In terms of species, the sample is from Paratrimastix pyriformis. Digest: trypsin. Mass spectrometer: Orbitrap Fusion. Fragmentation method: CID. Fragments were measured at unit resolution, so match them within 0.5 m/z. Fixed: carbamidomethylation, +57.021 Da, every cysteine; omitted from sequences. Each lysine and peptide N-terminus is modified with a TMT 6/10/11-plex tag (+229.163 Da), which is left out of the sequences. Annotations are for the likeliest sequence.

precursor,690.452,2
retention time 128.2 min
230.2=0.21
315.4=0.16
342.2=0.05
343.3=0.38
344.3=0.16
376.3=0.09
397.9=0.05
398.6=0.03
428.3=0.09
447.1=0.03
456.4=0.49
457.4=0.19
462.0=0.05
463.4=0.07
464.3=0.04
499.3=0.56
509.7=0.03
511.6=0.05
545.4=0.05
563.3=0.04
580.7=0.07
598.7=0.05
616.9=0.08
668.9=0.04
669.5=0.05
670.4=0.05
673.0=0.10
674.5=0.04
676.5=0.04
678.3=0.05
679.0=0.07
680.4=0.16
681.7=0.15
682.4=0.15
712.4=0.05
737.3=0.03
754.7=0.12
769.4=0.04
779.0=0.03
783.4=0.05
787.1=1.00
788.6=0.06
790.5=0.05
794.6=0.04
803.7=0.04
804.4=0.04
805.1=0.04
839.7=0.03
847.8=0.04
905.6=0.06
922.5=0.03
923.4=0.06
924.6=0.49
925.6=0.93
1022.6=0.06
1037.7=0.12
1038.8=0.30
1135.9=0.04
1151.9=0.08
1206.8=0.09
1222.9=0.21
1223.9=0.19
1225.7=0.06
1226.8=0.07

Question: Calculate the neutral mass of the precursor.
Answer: The m/z less the proton mass (1.00728), all multiplied by 2, is 1378.889 Da.

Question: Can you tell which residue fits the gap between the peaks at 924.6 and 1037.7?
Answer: Between the peaks lies a gap of 113.1, matching leucine or isoleucine (L/I), for which the residue mass is 113.1.

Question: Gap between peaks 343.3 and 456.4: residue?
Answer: Measured gap 113.1 versus residue mass 113.1: a match to leucine or isoleucine (L/I).

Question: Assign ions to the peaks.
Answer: 924.6 is y8, 1037.7 is y9 +L, 343.3 is b1 +L, 456.4 is b2 +L, 794.6 is b5 +PQL, 342.2 is y3-NH3, 682.4 is y6-NH3, 905.6 is b6-NH3, 315.4 is a1, 428.3 is a2, 681.7 is precursor-H2O++, 457.4 is b2 isotope

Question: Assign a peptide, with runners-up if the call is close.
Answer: LLPQLQVLAR
Certainty: very high, 98%

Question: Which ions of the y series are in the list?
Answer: y8 and y9.

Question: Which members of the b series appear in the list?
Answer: b1, b2 and b5.

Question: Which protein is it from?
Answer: Ion-transporting P-type ATPase (PAPYR_935, A0ABQ8UT67), residues 752 to 761.

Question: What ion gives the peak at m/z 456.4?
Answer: Ion b2 is the peak at m/z 456.4: the first 2 residues (LL), charge 1+.